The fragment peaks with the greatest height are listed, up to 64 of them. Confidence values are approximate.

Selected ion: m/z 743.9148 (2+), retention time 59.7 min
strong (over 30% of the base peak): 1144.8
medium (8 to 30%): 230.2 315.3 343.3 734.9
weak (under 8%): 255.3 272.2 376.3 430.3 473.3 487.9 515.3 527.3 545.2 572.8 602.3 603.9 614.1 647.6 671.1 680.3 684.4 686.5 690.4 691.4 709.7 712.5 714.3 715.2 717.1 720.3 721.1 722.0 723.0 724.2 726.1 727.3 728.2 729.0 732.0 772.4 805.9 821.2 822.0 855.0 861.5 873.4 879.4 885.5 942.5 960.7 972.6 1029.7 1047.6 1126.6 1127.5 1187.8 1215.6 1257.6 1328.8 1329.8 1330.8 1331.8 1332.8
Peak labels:
  315.3 a1
  343.3 b1
  572.8 y10++
  602.3 y5
  734.9 precursor-H2O++
  873.4 y7
  1029.7 b8
  1047.6 y9
  1144.8 y10
  1215.6 b9
Proposed peptide: [+229.1629]-LPSSTK[+42.0106]SGWPR
P(correct): 0.99
Elemental formula: C64[13C]4H108N17[15N]O19
Error: +0.5 ppm
Bond coverage: 6 of 10
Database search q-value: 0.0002
Precursor neutral mass: 1485.815 Da

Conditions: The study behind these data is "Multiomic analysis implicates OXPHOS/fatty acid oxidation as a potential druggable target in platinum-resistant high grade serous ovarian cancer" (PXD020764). Source organism: Homo sapiens. Paired high grade serous ovarian cancer cell lines taken from three patients before and after acquiring platinum resistance were treated with carboplatin (8 and 24 hours) or vehicle, in biological triplicate, and profiled by multiomics to find pathways linked to resistance. These runs are the acetylome of the cell lines, multiplexed as six TMT-10plex groups, each with a pooled bridge channel. Experimental condition: material: cells; health: high grade serous ovarian cancer; extract: acetyl-lysine peptide enrichment (acetylome); multiplexed conditions: cell line pairs (platinum-sensitive and resistant), carboplatin 8 h, 24 h or vehicle, plus bridge channel. Protease: trypsin. Run on Orbitrap Fusion, fragmented with CID. The fragment scans are low resolution (about ±0.5 m/z).